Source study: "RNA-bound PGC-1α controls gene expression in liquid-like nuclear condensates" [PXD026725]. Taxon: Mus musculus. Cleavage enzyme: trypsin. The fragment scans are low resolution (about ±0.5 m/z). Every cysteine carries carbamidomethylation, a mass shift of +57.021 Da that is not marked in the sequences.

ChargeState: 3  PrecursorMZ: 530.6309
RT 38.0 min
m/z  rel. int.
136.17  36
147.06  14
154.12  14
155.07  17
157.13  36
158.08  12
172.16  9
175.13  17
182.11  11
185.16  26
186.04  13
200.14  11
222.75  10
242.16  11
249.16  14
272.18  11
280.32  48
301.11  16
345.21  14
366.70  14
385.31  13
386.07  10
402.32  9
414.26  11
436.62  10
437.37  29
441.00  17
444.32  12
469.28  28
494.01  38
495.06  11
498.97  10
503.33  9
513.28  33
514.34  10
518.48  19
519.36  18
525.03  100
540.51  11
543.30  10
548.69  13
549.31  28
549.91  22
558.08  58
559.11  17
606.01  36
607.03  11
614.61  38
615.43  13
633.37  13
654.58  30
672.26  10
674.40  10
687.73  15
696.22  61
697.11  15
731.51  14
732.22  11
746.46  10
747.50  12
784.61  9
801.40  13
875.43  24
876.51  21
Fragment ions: immonium Y 136.17, y1-H2O 157.13, a2 172.16, y1 175.13, b2-H2O or b3++ 182.11, b2 200.14, y4++ 280.32, b3-H2O 345.21, y7++ 437.37, y3 444.32, y8++ 494.01, precursor-H2O+++ 525.03, y9++ 558.08, y10++ 614.61, y5 674.40, y11++ 696.22, y12++ 731.51
Candidate: QAYIQLAKDDRIR
Conf.: 99%
Mods: none
Bond coverage: 10 of 12
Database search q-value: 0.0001
Protein match: Transcription factor A, mitochondrial (Tfam, P40630)
Precursor neutral mass: 1588.871 Da